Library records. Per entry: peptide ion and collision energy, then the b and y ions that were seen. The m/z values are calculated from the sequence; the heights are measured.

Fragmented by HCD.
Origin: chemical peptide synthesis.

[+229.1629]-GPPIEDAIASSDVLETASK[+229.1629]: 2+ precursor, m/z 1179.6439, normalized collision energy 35
287.192[49] [b1]  376.276[39] [y1]  384.244[17] [b2]  463.308[44] [y2]  534.345[23] [y3]  594.381[28] [b4]
635.393[44] [y4]  723.424[31] [b5]  764.435[26] [y5]  838.451[100] [b6]  877.519[29] [y6]  909.488[49] [b7]
976.588[38] [y7]  1022.572[46] [b8]  1036.552[43] [y18 2+]  1091.615[12] [y8]  1093.609[32] [b9]  1178.647[24] [y9]
1180.641[13] [b10]  1265.679[36] [y10]  1336.716[52] [y11]  1382.700[43] [b12]  1449.800[19] [y12]  1481.769[15] [b13]
1520.837[47] [y13]  1594.853[7] [b14]  1635.864[13] [y14]  1723.895[13] [b15]  1764.906[15] [y15]  1824.943[6] [b16]
1975.043[6] [y17]

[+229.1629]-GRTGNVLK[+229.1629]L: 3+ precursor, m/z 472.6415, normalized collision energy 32
132.102[6] [y1]  222.150[8] [b2 2+]  272.674[5] [b3 2+]  287.192[2] [b1]  301.185[5] [b4 2+]  301.726[1] [y3 2+]
358.206[22] [b5 2+]  407.740[18] [b6 2+]  443.293[2] [b2]  464.282[20] [b7 2+]  489.360[100] [y2]  601.362[1] [b4]
602.444[54] [y3]  642.911[1] [b8 2+]  701.512[9] [y4]  814.473[2] [b6]  815.555[1] [y5]  872.577[3] [y6]
927.557[3] [b7]  973.624[3] [y7]

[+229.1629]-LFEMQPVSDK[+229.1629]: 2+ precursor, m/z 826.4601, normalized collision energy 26
343.254[41] [b1]  376.276[87] [y1]  490.323[21] [b2]  491.303[10] [y2]  578.335[21] [y3]  619.365[39] [b3]
677.403[4] [y4]  750.406[30] [b4]  774.456[100] [y5]  878.464[81] [b5]  902.514[17] [y6]  975.517[2] [b6]
1033.555[24] [y7]  1074.586[10] [b7]  1162.598[18] [y8]  1276.645[42] [b9]  1309.666[25] [y9]

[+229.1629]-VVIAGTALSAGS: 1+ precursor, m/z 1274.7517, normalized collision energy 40
329.239[100] [b1]  428.307[99] [b2]  541.391[42] [b3]  612.428[22] [b4]  669.450[17] [b5]  770.497[14] [b6]
841.534[5] [b7]  954.619[1] [b8]

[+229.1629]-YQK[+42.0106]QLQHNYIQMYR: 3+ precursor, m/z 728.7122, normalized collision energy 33
175.119[46] [y1]  338.182[13] [y2]  346.202[64] [b3 2+]  393.234[11] [b1]  410.232[43] [b4 2+]  466.774[19] [b5 2+]
469.223[19] [y3]  521.292[37] [b2]  562.769[50] [y8 2+]  597.281[28] [y4]  599.333[34] [b7 2+]  656.354[60] [b8 2+]
691.398[53] [b3]  710.365[66] [y5]  737.886[42] [b9 2+]  794.428[19] [b10 2+]  819.456[100] [b4]  858.457[15] [b11 2+]
873.429[54] [y6]  932.540[43] [b5]  987.472[99] [y7]  1060.599[51] [b6]  1124.531[72] [y8]  1252.589[24] [y9]

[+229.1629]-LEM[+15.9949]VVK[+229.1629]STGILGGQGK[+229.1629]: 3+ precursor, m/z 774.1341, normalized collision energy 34
343.254[20] [b1]  376.276[40] [y1]  433.297[10] [y2]  472.297[10] [b2]  675.399[30] [y5]  710.418[10] [b9 2+]
752.467[100] [y11 2+]  766.960[20] [b10 2+]  788.483[20] [y6]  823.502[10] [b11 2+]

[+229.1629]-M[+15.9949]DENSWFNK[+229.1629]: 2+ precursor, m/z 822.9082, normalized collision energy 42
376.276[99] [y1]  377.206[9] [b1]  490.319[100] [y2]  492.233[9] [b2]  621.275[3] [b3]  637.387[90] [y3]
735.318[4] [b4]  822.350[5] [b5]  823.466[35] [y4]  910.498[22] [y5]  1008.429[2] [b6]  1024.541[12] [y6]
1153.584[14] [y7]  1268.611[8] [y8]

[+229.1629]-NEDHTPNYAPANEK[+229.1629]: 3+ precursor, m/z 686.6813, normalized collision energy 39
344.213[4] [b1]  363.174[26] [b4 2+]  376.276[26] [y1]  394.229[18] [y5 2+]  413.698[27] [b5 2+]  429.748[2] [y6 2+]
462.225[3] [b6 2+]  473.256[8] [b2]  505.318[13] [y2]  519.246[27] [b7 2+]  588.283[51] [b3]  600.778[15] [b8 2+]
619.361[27] [y3]  636.296[6] [b9 2+]  690.398[20] [y4]  725.342[28] [b4]  787.451[100] [y5]  826.389[30] [b5]
858.488[13] [y6]  1021.552[4] [y7]  1037.485[2] [b7]  1135.594[2] [y8]  1200.548[2] [b8]  1232.647[3] [y9]
1271.585[1] [b9]

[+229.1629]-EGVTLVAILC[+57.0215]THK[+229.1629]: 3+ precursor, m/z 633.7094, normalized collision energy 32
257.171[33] [y2 2+]  307.695[22] [y3 2+]  359.213[4] [b1]  376.276[59] [y1]  387.710[37] [y4 2+]  444.252[37] [y5 2+]
500.794[19] [y6 2+]  513.335[74] [y2]  515.303[7] [b3]  536.313[11] [y7 2+]  614.382[63] [y3]  616.350[22] [b4]
729.434[63] [b5]  762.426[4] [b12 2+]  774.413[89] [y4]  828.503[37] [b6]  887.497[48] [y5]  899.540[100] [b7]
1000.581[11] [y6]  1012.624[33] [b8]  1071.618[11] [y7]  1125.708[11] [b9]

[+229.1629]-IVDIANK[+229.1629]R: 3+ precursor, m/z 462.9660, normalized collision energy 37
175.119[31] [y1]  266.692[3] [y2 2+]  343.254[17] [b1]  359.232[4] [y4 2+]  415.774[91] [y5 2+]  442.323[14] [b2]
473.288[5] [y6 2+]  522.822[14] [y7 2+]  557.350[100] [b3]  646.420[2] [y3]  670.434[19] [b4]  717.457[6] [y4]
741.471[8] [b5]  830.541[3] [y5]  855.514[3] [b6]  945.568[6] [y6]  1044.636[6] [y7]

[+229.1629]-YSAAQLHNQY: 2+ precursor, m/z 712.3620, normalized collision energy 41
182.081[2] [y1]  393.234[13] [b1]  480.266[17] [b2]  500.774[2] [b7 2+]  551.303[45] [b3]  557.796[2] [b8 2+]
561.242[2] [y4]  622.340[64] [b4]  750.398[100] [b5]  863.482[26] [b6]

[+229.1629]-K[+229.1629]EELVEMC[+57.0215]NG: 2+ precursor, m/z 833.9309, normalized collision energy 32
190.082[4] [y2]  350.113[13] [y3]  481.153[3] [y4]  529.337[40] [b5 2+]  587.428[7] [b1]  593.858[100] [b6 2+]
659.378[31] [b7 2+]  739.393[15] [b8 2+]  796.415[9] [b9 2+]  845.513[13] [b3]  958.597[13] [b4]  1057.666[13] [b5]
1186.708[19] [b6]  1317.749[6] [b7]

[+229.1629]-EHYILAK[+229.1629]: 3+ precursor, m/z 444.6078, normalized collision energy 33
248.639[14] [b2 2+]  330.171[39] [b3 2+]  359.213[11] [b1]  376.276[29] [y1]  386.713[11] [b4 2+]  443.255[2] [b5 2+]
447.313[70] [y2]  496.272[100] [b2]  560.397[74] [y3]  659.335[38] [b3]  673.481[11] [y4]  772.419[6] [b4]

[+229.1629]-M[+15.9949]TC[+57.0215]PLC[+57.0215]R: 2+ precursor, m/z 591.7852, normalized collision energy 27
175.119[72] [y1]  335.150[6] [y2]  377.206[15] [b1]  478.253[6] [b2]  545.286[26] [y4]  638.284[37] [b3]
705.317[100] [y5]  806.365[53] [y6]  848.421[32] [b5]  1008.451[16] [b6]